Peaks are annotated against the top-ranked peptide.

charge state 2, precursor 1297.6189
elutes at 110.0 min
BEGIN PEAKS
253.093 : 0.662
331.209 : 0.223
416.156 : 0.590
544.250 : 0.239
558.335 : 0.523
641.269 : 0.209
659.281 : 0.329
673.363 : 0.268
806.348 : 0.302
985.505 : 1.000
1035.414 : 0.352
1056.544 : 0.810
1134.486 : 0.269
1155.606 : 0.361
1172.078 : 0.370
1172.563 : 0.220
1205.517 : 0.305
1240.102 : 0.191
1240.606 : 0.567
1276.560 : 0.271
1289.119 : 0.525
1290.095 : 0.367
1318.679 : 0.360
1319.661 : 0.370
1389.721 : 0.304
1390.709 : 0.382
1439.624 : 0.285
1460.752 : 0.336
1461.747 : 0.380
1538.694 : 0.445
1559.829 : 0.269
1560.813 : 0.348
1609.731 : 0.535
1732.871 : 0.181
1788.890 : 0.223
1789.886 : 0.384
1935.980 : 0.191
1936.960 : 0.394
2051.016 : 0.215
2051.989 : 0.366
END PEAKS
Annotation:
- 253.093: b2
- 331.209: y3
- 416.156: b3
- 544.250: b4
- 558.335: y5
- 641.269: b5-H2O
- 659.281: b5
- 673.363: y6
- 806.348: b6
- 985.505: y9
- 1035.414: b9
- 1056.544: y10
- 1134.486: b10
- 1155.606: y11
- 1205.517: b11
- 1240.102: y23++
- 1276.560: b12
- 1289.119: precursor-NH3++
- 1318.679: y12
- 1389.721: y13
- 1439.624: b13
- 1460.752: y14
- 1461.747: y14 iso1
- 1538.694: b14
- 1559.829: y15
- 1609.731: b15
- 1788.890: y18
- 1789.886: y18 iso1
- 1935.980: y19
Peptide candidates:
1. DHYKDFGGDVAAYVAPTNDLNGVR [0.99]
PTMs: none
Theoretical neutral mass: 2593.2197 Da
Precursor mass error: +1.4 ppm
Backbone bonds with an ion: 16 of 23
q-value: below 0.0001
Neutral mass: 2593.223 Da

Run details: Organisms in this study: Homo sapiens and Mus musculus. Digested with trypsin. The data come from Q Exactive.